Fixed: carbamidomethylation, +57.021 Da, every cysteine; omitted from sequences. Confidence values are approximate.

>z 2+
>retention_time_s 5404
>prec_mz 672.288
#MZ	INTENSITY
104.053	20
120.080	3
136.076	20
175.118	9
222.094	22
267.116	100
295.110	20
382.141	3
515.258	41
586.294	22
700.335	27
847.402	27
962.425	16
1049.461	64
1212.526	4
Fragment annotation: [(175.12, "y1"), (515.26, "y4"), (586.29, "y5"), (700.34, "y6"), (847.40, "y7"), (962.43, "y8"), (1049.46, "y9"), (1212.53, "y10"), (295.11, "b2"), (382.14, "b3"), (267.12, "a2"), (104.05, "imm(M)"), (120.08, "imm(F)"), (136.08, "imm(Y)")]
Plausible peptides:
1. MYSDFNAPNER	secure, 99%
Chemical formula: C57H82N16O20S | Matched intensity: 94% | Bonds covered: 8 of 10 | Species: Pseudomonas putida

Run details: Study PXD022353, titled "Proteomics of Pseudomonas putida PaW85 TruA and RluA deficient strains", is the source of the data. The sample under study is from Pseudomonas putida KT2440. The sample: strain: PaW85 (KT2440 isogenic); material: whole cells; genotype: rluA deletion; medium: M9 glucose + casamino acids; time: mid-log phase. Proteins were digested with trypsin. Mass spectrometer: LTQ Orbitrap XL.